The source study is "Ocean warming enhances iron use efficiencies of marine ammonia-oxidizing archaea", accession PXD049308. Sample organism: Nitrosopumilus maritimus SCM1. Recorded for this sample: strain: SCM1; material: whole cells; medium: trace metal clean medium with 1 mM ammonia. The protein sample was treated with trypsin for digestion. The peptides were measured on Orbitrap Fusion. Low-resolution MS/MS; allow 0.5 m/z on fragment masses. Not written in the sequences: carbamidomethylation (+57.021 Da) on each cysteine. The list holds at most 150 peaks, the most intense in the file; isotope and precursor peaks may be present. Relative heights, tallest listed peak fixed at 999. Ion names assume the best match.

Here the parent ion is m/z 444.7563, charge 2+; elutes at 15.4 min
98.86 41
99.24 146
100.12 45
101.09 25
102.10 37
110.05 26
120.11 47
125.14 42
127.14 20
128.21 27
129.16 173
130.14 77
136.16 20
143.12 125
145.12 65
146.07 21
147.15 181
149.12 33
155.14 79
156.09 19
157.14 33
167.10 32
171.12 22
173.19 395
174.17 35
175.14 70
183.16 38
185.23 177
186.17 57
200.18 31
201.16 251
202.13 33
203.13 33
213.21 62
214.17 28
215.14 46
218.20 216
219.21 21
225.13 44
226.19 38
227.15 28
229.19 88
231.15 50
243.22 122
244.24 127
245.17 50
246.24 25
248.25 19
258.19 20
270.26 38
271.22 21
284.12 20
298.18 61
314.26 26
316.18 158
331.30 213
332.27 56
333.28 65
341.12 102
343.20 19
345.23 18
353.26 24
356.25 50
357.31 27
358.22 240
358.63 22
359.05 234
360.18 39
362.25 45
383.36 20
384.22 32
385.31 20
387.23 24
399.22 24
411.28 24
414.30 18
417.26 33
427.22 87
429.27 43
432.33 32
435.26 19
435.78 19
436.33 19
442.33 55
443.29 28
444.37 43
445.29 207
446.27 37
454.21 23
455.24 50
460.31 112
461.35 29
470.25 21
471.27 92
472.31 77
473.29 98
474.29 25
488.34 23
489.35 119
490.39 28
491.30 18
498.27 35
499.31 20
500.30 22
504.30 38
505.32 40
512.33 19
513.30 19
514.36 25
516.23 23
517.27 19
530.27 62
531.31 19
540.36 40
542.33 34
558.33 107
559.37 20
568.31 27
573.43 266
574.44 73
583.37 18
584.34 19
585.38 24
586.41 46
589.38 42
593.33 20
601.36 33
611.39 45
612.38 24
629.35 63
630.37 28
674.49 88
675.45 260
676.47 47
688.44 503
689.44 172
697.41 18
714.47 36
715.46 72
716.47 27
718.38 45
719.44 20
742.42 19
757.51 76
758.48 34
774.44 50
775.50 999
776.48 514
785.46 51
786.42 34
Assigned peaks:
147.15 → y1
218.20 → y2
331.30 → y3
460.31 → y4
573.43 → y5
688.44 → y6
775.50 → y7
201.16 → b2
316.18 → b3
429.27 → b4
558.33 → b5
129.16 → y1-H2O
442.33 → y4-H2O
183.16 → b2-H2O
298.18 → b3-H2O
411.28 → b4-H2O
173.19 → a2
461.35 → y4+i
559.37 → b5+i
574.44 → y5+i
689.44 → y6+i
776.48 → y7+i
What it could be:
1. LSDLELAK (0.99)
Monoisotopic mass: 887.4964 Da | Precursor mass error: +1.9 ppm | Protein match: Pyruvate carboxyltransferase (Nmar_0140, A9A1R9) | Residues: 92-99 | Neutral mass: 887.498 Da